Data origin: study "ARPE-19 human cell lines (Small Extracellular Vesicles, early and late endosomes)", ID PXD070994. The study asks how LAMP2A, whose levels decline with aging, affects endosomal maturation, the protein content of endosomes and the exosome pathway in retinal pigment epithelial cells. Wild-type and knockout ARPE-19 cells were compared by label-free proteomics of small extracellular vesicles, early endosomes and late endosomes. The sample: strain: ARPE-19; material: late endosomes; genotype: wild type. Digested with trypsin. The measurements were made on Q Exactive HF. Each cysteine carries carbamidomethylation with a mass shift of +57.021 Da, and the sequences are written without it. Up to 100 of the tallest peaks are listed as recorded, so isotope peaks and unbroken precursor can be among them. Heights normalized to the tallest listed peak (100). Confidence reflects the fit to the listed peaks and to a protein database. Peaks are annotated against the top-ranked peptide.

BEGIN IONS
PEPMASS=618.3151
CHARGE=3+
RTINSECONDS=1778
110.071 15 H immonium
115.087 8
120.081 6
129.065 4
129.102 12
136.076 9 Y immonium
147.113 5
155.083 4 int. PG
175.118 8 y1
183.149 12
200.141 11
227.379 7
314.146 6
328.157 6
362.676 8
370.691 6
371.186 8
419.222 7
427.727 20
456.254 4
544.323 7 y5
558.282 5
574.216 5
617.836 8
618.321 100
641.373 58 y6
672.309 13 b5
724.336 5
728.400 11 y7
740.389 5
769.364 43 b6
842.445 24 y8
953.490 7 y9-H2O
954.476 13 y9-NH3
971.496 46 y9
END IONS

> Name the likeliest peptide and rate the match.
HKEYNPIENSPGNVVR
ID confidence: 99%
Lower-ranked matches: -

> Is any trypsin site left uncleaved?
Yes, 1: after K2.

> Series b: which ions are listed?
b5 and b6.